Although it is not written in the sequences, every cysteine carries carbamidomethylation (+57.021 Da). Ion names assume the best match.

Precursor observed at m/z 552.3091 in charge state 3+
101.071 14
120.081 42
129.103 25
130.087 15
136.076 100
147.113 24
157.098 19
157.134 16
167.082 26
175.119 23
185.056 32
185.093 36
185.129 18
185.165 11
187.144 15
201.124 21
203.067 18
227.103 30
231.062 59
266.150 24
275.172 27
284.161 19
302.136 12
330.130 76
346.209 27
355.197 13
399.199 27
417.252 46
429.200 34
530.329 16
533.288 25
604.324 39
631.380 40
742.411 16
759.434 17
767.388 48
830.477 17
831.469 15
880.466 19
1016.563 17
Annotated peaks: 147.113 [y1] | 275.172 [y3] | 346.209 [y4] | 417.252 [y5] | 530.329 [y6] | 631.380 [y7] | 759.434 [y8] | 830.477 [y9] | 1016.563 [y11] | 231.062 [b2] | 330.130 [b3] | 429.200 [b4] | 129.103 [y1-18] | 130.087 [y1-17] | 201.124 [y2-17] | 742.411 [y8-17] | 203.067 [a2] | 302.136 [a3] | 157.098 [PS-28 internal] | 157.134 [IA-28 internal] | 167.082 [PS-18 internal] | 185.093 [PS internal] | 185.129 [IA internal] | 266.150 [PSV-18 internal] | 284.161 [PSV internal] | 355.197 [PSVA internal] | 101.071 [imm(Q)]
Proposed peptide: DDVVLPSVAQTIAAGAK, near certain, 99%
PTMs: none
Theoretical neutral mass: 1653.8938 Da
Precursor error: +7.1 ppm
Intensity explained: 62%
Backbone bonds with an ion: 12 of 16
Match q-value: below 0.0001
Neutral mass: 1653.905 Da

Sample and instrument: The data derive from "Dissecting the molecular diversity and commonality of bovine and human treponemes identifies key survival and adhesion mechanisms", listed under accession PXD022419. Sample conditions: material: cell pellet. The proteins underwent trypsin digestion. Mass spectrometer used: Q Exactive.